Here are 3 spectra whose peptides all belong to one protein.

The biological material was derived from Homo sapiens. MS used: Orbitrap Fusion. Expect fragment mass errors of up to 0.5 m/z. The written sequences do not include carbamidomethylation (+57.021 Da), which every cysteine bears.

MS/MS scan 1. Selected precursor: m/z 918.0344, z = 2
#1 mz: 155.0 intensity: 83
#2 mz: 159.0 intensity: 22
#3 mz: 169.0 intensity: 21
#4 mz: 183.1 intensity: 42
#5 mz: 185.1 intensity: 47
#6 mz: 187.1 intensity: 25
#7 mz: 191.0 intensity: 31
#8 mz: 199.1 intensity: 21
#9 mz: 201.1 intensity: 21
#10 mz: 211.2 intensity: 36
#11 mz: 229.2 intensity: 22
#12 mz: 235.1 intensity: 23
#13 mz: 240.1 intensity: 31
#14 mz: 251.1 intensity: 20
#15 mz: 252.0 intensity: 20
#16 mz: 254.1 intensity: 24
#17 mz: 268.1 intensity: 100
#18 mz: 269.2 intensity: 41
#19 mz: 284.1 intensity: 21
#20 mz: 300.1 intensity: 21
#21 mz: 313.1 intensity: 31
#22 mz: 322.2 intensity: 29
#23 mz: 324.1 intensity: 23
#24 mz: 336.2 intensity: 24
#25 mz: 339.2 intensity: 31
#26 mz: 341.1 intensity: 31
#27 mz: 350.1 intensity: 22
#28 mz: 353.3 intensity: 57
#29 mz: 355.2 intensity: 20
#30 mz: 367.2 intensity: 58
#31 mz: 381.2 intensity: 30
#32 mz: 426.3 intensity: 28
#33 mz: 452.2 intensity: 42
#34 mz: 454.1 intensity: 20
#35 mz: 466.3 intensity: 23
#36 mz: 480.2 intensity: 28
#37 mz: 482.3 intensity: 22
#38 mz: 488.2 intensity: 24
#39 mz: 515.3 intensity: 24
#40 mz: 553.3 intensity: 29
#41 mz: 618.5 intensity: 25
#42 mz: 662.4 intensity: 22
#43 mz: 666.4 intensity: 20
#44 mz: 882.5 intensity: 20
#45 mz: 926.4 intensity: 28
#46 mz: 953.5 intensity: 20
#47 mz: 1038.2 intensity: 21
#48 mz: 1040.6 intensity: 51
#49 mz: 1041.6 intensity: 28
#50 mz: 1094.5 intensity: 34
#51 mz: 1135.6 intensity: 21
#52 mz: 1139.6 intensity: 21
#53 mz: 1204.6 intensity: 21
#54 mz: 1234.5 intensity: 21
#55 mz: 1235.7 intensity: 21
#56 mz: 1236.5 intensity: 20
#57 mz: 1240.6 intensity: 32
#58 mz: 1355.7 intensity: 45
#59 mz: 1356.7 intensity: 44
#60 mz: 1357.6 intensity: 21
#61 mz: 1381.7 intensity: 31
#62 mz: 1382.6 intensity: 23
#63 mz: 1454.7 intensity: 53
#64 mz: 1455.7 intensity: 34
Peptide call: GPLIVDTVSAESLSVLVK(+8) (prob. 99%)
What each peak is:
- y2, 254.1
- y3, 367.2
- y4, 466.3
- y5, 553.3
- y6, 666.4
- y8, 882.5
- y10, 1040.6
- y11, 1139.6
- y12, 1240.6
- y13, 1355.7
- y14, 1454.7
- b3, 268.1
- b4, 381.2
- b5, 480.2
- b3-17, 251.1
- a3, 240.1
- a5, 452.2
- y1 or b2, 155.0
- y9 or b10, 953.5
- y10 13C, 1041.6
- y13 13C, 1356.7
- y14 13C, 1455.7

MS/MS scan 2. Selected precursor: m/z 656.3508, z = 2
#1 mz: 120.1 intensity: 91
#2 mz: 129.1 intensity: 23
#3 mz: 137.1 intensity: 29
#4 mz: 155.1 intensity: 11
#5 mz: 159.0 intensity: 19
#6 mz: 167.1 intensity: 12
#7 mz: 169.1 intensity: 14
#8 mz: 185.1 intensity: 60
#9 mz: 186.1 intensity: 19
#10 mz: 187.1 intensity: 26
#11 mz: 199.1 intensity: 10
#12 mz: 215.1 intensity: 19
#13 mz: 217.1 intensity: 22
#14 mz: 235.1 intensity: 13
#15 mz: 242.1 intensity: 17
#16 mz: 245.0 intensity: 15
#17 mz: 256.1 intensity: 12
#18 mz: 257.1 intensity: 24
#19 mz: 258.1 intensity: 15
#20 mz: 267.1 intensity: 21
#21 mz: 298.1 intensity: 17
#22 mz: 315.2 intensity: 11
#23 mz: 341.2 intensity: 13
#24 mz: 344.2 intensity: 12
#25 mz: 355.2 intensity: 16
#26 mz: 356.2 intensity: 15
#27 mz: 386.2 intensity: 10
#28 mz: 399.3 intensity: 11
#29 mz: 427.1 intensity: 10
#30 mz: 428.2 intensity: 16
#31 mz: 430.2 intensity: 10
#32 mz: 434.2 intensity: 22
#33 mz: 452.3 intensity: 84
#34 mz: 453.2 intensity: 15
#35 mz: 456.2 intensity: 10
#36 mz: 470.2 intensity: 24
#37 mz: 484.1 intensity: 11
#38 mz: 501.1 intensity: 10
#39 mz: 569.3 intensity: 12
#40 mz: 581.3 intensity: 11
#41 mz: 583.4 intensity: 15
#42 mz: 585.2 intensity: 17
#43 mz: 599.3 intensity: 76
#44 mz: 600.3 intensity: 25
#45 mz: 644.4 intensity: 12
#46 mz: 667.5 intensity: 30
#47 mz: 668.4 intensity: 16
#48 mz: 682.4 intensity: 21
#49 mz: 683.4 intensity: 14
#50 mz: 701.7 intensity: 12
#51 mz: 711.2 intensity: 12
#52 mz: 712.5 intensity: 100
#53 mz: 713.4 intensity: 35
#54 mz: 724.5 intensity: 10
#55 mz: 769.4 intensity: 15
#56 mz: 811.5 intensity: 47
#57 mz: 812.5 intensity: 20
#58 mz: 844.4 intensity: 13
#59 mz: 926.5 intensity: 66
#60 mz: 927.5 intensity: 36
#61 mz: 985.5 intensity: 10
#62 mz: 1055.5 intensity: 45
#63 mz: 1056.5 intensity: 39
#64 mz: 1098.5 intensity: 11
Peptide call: AGQEDVLFPVAR(+10) (prob. 99%)
What each peak is:
- y1, 185.1
- y2, 256.1
- y3, 355.2
- y4, 452.3
- y5, 599.3
- y6, 712.5
- y7, 811.5
- y8, 926.5
- y9, 1055.5
- b2, 129.1
- b3, 257.1
- b4, 386.2
- b5, 501.1
- y1-18, 167.1
- y4-18, 434.2
- y5-18, 581.3
- b5-17, 484.1
- immonium F, 120.1
- y4 13C, 453.2
- y7 13C, 812.5
- y8 13C, 927.5

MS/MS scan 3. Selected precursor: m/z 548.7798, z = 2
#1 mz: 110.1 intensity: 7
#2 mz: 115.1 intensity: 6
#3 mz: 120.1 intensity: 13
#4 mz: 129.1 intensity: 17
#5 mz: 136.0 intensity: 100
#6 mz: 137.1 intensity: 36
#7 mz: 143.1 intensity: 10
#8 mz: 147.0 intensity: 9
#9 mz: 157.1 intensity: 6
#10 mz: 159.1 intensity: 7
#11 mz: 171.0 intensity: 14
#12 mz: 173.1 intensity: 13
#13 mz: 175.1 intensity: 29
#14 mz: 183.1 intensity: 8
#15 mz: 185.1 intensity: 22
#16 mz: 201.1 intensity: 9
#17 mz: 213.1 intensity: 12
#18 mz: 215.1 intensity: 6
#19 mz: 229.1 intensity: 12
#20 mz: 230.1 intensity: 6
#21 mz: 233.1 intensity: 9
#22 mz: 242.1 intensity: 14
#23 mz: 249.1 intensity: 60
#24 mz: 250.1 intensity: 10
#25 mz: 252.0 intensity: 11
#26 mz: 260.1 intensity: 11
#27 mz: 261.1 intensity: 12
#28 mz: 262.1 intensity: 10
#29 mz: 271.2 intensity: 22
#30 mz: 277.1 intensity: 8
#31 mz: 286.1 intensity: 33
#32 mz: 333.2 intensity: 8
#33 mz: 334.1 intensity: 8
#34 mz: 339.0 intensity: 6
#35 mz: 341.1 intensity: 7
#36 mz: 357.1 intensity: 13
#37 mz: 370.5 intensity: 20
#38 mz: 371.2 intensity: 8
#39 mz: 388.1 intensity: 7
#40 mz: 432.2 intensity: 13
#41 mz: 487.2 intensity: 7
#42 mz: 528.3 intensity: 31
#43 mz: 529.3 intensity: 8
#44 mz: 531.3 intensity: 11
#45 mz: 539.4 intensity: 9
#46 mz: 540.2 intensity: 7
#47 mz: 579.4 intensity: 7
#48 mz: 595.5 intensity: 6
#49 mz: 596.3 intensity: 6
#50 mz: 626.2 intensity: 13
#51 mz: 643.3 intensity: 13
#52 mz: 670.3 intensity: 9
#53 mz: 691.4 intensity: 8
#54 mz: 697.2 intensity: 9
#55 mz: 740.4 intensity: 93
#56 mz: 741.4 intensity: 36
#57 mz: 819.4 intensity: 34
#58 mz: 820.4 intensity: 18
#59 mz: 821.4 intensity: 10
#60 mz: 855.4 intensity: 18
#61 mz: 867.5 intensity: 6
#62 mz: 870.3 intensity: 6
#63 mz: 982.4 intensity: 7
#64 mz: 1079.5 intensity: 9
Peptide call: AGLDPDLETR(+10) (prob. 99%)
What each peak is:
- y1, 185.1
- y2, 286.1
- y4, 528.3
- y5, 643.3
- y6, 740.4
- y6^2+, 371.2
- y7, 855.4
- b2, 129.1
- b3, 242.1
- b4, 357.1
- y5-17, 626.2
- b4-18, 339.0
- y4 13C, 529.3
- y6 13C, 741.4

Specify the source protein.
Alanine--tRNA ligase, mitochondrial (AARS2, Q5JTZ9).

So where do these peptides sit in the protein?
AGLDPDLETR (178-187), AGQEDVLFPVAR (581-592), GPLIVDTVSAESLSVLVK (881-898).

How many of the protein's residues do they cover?
40 of 985 residues covered (4%).